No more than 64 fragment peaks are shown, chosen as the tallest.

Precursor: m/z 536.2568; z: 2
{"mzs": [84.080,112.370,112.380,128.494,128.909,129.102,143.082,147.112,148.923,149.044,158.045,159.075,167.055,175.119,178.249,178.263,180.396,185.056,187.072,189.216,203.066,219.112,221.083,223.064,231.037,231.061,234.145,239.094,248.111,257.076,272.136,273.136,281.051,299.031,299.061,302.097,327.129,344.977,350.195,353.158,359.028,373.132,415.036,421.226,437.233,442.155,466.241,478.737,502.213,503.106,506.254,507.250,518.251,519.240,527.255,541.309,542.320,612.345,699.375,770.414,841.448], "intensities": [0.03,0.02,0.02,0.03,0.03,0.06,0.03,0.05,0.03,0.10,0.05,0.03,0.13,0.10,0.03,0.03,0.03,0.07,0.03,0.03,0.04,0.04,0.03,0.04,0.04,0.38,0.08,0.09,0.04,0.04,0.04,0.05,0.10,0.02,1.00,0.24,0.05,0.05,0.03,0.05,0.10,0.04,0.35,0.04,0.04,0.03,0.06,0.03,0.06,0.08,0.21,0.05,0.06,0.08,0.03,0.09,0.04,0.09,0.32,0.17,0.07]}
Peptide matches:
#1 N[Deamidated]DAASAGHISK [99%]
Monoisotopic mass: 1070.4993 Da
Matched intensity: 35%
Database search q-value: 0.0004
Observed mass: 1070.499 Da
Order taken from the database: G7-I9
Interpreted peaks: 231.061 = b2 | 699.375 = y7 | 302.097 = b3 | 770.414 = y8 | 541.309 = y5 | 612.345 = y6 | 234.145 = y2 | 841.448 = y9 | 129.102 = y1-H2O | 147.112 = y1 | 353.158 = SAGH internal | 421.226 = y9²⁺ | 373.132 = b4 | 203.066 = a2 | 350.195 = y7²⁺ | 527.255 = parent-H2O²⁺ | 84.080 = immonium K-NH3 | 478.737 = y10²⁺ | 442.155 = b5-H2O

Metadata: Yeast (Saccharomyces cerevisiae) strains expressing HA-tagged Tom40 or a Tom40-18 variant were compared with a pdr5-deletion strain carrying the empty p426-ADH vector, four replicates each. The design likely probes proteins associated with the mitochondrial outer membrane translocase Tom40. Conditions of this sample: organism: Saccharomyces cerevisiae. The peptides result from digestion with trypsin. Fragmentation = HCD.